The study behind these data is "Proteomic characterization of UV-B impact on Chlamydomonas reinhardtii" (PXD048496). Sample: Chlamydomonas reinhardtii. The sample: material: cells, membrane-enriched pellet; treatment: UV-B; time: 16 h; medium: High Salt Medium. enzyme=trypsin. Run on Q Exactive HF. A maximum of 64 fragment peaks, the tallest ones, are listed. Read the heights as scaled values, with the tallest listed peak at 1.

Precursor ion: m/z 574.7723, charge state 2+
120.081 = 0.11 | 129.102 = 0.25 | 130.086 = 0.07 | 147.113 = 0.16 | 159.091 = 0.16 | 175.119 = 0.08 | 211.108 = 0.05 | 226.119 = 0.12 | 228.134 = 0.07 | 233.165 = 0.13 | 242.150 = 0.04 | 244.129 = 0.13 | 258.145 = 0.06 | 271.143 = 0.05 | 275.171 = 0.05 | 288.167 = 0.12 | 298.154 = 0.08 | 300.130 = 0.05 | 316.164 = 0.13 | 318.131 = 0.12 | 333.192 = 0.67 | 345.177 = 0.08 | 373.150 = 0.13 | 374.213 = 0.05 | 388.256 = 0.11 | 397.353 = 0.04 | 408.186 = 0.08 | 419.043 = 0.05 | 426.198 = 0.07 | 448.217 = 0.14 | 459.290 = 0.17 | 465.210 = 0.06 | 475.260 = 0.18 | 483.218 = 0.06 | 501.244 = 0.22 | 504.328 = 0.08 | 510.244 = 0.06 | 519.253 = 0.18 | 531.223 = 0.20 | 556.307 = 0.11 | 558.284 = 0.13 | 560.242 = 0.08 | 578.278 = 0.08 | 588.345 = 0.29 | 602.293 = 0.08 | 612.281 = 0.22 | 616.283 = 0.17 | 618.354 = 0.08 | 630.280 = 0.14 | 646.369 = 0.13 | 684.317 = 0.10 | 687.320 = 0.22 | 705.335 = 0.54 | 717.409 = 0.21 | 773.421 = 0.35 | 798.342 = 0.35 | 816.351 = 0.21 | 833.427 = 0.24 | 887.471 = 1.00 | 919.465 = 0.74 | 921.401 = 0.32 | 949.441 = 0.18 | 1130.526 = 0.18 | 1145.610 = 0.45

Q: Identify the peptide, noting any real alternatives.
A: EADKWADWK
Match confidence: 99%

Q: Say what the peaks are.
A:
129.102,y1-H2O
130.086,y1-NH3
147.113,y1
159.091,imm(W)
316.164,y2-NH3
333.192,y2
373.150,internal WAD
426.198,b4-H2O
448.217,y3
501.244,y4-H2O
510.244,y8²⁺
519.253,y4
602.293,a5
612.281,b5-H2O
630.280,b5
687.320,y5-H2O
705.335,y5
798.342,b7-H2O
816.351,b7
833.427,y6

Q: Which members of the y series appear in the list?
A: y1, y2, y3, y4, y5, y6 and y8.

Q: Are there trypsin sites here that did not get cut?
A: 1; cleavage was missed after K4.

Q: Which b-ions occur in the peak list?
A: b5 and b7.